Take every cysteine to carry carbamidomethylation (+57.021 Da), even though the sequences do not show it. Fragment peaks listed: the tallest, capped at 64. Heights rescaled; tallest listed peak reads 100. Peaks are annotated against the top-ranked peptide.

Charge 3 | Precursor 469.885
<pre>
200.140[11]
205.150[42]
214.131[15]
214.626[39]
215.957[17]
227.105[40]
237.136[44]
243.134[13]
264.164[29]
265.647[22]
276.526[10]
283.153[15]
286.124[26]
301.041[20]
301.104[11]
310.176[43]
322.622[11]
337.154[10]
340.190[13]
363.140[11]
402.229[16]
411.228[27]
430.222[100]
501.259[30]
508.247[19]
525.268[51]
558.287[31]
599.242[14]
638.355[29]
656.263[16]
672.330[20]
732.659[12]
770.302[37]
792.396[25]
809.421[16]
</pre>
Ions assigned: {"y2": 310.18, "y3": 411.23, "y4": 525.27, "y5": 638.36, "y7": 809.42, "b2": 214.13, "b5": 599.24, "b6": 656.26, "b7": 770.30, "y4-NH3": 508.25, "y7-NH3": 792.40, "b3-H3PO4": 283.15, "b4-H3PO4": 430.22, "b5-H3PO4": 501.26, "b6-H3PO4": 558.29, "b7-H3PO4": 672.33}
Proposed sequence: GRS[+79.9663]FAGNLNTYK (secure, 99%)
Modifications: phosphorylation on S3; Elemental formula: C58H91N18O21P; Share of listed intensity explained: 55%; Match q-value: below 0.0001; Observed mass: 1406.633 Da

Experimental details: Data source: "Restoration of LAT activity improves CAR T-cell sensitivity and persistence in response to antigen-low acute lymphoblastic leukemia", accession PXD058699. The sample originates from Homo sapiens. Proteins were subjected to digestion with trypsin. Spectra from Q Exactive HF-X. Multiply charged fragments may be listed at their singly charged m/z, since the data were charge-deconvoluted.